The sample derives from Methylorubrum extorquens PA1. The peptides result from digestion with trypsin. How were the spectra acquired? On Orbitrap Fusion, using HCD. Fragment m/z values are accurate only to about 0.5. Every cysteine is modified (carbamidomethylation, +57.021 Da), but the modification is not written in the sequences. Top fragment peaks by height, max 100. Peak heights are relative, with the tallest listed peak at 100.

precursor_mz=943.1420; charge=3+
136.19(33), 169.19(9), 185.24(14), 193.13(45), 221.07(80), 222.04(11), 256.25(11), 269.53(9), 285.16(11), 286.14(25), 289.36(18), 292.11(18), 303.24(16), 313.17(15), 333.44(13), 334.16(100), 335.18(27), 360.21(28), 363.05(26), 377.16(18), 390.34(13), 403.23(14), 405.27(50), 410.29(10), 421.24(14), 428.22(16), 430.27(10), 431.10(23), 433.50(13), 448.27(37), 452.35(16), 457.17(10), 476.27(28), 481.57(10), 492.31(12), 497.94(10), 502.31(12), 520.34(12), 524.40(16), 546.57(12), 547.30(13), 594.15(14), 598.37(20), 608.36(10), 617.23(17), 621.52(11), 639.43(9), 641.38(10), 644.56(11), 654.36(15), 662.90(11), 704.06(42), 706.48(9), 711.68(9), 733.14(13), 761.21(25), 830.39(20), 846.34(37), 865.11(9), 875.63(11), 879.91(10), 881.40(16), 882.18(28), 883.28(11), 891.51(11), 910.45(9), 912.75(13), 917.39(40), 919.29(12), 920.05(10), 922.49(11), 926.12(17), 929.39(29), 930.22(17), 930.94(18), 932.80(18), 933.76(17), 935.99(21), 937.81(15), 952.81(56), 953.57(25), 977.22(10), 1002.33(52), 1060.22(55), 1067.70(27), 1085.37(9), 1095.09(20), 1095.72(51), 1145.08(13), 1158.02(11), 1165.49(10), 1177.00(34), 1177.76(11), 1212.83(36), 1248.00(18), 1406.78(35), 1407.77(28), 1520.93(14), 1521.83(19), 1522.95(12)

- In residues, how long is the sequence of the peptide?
  26 residues long.

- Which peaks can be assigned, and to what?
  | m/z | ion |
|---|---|
| 334.16 | b3 |
| 221.07 | b2 |
| 952.81 | y17++ |
| 1002.33 | y18++ |
| 405.27 | b4 |
| 193.13 | a2 |
| 704.06 | y11++ |
| 917.39 | y16++ |
| 448.27 | a5 |
| 846.34 | y14++ |
| 1406.78 | y11 |
| 1177.00 | y21++ |
| 136.19 | immonium Y |
| 476.27 | b5 |
| 1407.77 | y11 13C |
| 1067.70 | y8 |
| 1095.09 | y20++ |
| 1248.00 | y23++ or b24++ |
| 881.40 | y15++ or b18++ |
| 654.36 | y5 |
| 1520.93 | y12 |
| 390.34 | y3 |
| 639.43 | b6 |
| 711.68 | b15++ |

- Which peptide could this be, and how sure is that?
  GYLAAYADVAAAGINPLEHYLTYGWK
Conf.: high

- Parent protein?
  Calcium-binding protein (BK022_23695, A0A1S1NVS5), residues 286 to 311 (shared; other genes: 1).

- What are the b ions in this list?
  b2, b3, b4, b5, b6 and b15.

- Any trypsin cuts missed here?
  Count: 0.